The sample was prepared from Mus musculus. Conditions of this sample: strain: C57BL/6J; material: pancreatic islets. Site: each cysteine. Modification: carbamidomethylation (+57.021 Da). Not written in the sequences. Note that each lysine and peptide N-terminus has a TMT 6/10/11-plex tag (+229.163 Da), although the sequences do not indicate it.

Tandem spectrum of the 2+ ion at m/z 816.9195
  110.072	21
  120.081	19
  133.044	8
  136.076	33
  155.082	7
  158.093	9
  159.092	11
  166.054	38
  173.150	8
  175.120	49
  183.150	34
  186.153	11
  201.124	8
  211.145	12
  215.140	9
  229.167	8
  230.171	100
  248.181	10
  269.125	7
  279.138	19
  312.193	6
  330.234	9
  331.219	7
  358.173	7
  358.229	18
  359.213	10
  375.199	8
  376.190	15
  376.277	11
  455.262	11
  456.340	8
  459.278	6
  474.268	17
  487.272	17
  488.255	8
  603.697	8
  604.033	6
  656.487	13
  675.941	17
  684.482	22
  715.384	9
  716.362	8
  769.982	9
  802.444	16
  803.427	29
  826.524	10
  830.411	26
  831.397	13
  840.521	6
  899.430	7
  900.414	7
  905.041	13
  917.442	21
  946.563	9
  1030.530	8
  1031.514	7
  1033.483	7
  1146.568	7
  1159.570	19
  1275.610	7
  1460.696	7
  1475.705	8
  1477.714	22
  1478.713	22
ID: QELN[+0.9840]DSLQ[+0.9840]VAER, 0.99
Monoisotopic mass: 1631.8205 Da
Share of listed intensity explained: 41%
Cleavages seen: 10 of 11
Protein's organism: Mus musculus
Neutral mass: 1631.824 Da
Stretches of unproven order: A10-E11
Assignments: 175.120 -> y1 | 375.199 -> y3 | 474.268 -> y4 | 803.427 -> y7 | 1033.483 -> y9 | 1146.568 -> y10 | 1275.610 -> y11 | 358.229 -> b1 | 487.272 -> b2 | 715.384 -> b4 | 830.411 -> b5 | 917.442 -> b6 | 1030.530 -> b7 | 1159.570 -> b8 | 158.093 -> y1-NH3 | 358.173 -> y3-NH3 | 899.430 -> b6-H2O | 900.414 -> b6-NH3 | 330.234 -> a1 | 459.278 -> a2 | 230.171 -> intact tag